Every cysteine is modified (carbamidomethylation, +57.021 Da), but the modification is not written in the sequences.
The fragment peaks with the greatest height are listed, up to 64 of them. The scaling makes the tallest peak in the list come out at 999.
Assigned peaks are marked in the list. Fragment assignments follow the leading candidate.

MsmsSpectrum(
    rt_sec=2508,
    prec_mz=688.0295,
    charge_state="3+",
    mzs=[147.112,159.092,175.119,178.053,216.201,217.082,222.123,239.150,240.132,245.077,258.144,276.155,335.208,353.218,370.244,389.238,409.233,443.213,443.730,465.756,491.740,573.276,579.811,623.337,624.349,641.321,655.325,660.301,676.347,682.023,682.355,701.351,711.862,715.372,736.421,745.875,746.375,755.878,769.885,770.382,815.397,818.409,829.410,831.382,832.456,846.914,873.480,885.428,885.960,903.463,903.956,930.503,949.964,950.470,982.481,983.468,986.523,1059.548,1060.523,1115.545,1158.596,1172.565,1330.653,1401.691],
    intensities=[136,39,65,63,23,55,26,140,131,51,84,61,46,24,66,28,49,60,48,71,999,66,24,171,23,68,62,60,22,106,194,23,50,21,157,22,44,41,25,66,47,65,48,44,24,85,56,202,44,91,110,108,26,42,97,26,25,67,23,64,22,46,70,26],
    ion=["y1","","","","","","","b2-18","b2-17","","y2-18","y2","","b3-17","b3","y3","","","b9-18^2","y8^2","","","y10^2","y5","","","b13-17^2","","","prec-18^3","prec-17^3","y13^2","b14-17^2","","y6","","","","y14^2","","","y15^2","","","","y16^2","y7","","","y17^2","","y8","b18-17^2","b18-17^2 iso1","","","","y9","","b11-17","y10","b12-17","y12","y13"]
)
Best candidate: QKLGPHAGDVEGHLSFLEK (confidence 99%)
Precursor mass error: +1.1 ppm
Explained intensity: 48%
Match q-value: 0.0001
Neutral mass: 2061.067 Da
Residues whose order the peaks leave open: Q1-K2, G8-D9, S15-F16

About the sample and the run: Species: Homo sapiens. Recorded for this sample: material: depleted plasma; treatment: adalimumab; clinical group: axial spondyloarthritis, non-responder. Enzyme: trypsin. Source instrument: Q Exactive HF.